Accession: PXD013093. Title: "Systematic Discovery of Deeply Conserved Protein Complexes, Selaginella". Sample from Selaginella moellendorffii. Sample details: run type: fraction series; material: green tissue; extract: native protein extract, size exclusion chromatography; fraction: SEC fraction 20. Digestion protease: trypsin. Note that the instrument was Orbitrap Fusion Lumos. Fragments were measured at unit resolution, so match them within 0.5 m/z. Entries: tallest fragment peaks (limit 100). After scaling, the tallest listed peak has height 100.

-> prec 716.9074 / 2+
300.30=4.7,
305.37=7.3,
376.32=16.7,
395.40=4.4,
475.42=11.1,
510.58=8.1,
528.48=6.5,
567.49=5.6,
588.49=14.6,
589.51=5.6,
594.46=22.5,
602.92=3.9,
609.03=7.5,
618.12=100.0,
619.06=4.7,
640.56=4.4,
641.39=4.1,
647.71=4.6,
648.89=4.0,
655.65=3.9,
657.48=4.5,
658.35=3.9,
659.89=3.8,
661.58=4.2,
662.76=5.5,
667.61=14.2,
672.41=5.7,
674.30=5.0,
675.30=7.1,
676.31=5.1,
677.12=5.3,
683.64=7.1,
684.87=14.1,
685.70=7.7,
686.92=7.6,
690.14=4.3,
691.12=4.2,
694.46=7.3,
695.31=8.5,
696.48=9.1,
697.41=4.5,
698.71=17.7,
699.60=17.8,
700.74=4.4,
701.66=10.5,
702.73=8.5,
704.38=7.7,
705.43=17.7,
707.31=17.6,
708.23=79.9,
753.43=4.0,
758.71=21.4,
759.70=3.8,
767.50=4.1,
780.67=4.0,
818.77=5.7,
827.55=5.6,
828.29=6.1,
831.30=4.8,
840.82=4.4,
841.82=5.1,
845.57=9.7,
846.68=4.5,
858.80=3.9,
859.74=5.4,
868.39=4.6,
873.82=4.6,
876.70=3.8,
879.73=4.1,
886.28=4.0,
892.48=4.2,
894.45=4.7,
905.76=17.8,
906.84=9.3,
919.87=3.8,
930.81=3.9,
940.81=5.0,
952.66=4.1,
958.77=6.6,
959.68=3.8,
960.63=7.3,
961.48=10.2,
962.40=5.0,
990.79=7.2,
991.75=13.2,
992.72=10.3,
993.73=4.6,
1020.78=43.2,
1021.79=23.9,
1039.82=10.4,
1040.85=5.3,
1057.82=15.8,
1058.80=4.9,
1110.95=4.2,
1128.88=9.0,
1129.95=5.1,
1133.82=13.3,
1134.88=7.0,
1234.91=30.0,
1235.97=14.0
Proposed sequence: VVTLDM[+15.9949]GLLVAGTK (99%)
Calculated monoisotopic mass: 1431.8007 Da; Precursor error: -0.3 ppm; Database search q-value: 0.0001; Precursor neutral mass: 1431.800 Da; Residues the ladder does not order: G12-K14
What each peak is: y(3) +GTK (305.37); y(4) +A (376.32); y(5) +V (475.42); y(6) +L (588.49); y(7) +L (701.66); y(8) +G (758.71); y(9) +M[+15.9949] (905.76); y(10) +D (1020.78); y(11) +L (1133.82); y(12) +T (1234.91); y(12)++ (618.12); y(13)++ +V (667.61); b(3) +VVT (300.30); b(5) +LD (528.48); b(8) +M[+15.9949]GL (845.57); b(9) +L (958.77); b(10) +V (1057.82); b(11) +A (1128.88); y(7)-H2O (683.64); b(4)-H2O (395.40); b(5)-H2O (510.58); b(6)-H2O (657.48); b(8)-H2O (827.55); b(9)-H2O (940.81); b(10)-H2O (1039.82); p-H2O++ (708.23); y(6) iso1 (589.51); y(8) iso1 (759.70); b(8) iso1 (846.68); y(9) iso1 (906.84); b(9) iso1 (959.68); y(10) iso1 (1021.79); b(10)-H2O iso1 (1040.85); b(10) iso1 (1058.80); b(11) iso1 (1129.95); y(11) iso1 (1134.88); y(12) iso1 (1235.97)